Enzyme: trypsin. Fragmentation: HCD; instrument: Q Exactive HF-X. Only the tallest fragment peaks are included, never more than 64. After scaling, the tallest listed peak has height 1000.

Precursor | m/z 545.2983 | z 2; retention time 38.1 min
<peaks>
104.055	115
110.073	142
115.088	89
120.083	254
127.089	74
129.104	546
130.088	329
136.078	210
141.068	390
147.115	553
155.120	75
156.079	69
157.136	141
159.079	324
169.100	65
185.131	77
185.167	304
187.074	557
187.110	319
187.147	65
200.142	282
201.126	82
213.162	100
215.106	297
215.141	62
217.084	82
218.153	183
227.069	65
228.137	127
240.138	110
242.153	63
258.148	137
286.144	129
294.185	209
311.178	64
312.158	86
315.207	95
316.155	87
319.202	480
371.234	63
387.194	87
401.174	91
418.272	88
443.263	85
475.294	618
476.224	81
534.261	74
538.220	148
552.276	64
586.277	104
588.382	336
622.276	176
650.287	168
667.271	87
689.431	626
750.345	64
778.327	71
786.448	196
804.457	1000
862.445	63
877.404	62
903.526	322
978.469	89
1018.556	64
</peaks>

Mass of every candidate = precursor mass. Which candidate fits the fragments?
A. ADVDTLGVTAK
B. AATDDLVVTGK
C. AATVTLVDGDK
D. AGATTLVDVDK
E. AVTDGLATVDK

Answer: A

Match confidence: almost certain
Fragment matches: y1-H2O at 129.104; y1-NH3 at 130.088; y1 at 147.115; a2 at 159.079; b2 at 187.074; internal-DV-CO at 187.110; internal-TL-CO at 187.147; y2-H2O at 200.142; y2-NH3 at 201.126; internal-DV at 215.106; internal-TL at 215.141; internal-DT at 217.084; y2 at 218.153; a3 at 258.148; b3 at 286.144; internal-VDT at 316.155; y3 at 319.202; internal-TLGV at 371.234; internal-DTLG at 387.194; b4 at 401.174; y4 at 418.272; y9-H2O++ at 443.263; y5 at 475.294; y6 at 588.382; y7 at 689.431; y8-H2O at 786.448; y8 at 804.457; y9 at 903.526; y10 at 1018.556